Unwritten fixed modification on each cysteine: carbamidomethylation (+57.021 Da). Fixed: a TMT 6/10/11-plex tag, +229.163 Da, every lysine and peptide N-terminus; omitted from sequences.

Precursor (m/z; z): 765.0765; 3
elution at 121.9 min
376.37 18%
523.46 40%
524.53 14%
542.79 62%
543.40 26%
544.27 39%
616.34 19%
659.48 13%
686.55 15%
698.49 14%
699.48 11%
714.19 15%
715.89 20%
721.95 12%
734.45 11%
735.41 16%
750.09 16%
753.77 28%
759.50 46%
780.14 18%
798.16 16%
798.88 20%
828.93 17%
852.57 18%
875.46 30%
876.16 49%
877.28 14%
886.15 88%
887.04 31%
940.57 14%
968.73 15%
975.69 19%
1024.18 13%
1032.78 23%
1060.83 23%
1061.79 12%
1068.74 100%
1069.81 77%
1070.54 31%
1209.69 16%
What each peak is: none
First choice: unknown
Measured neutral mass: 2292.208 Da

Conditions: Taxonomy: Homo sapiens. Proteins were cut into peptides with trypsin. Instrument: Orbitrap Fusion Lumos; fragmentation: CID. Low-resolution MS/MS; allow 0.5 m/z on fragment masses.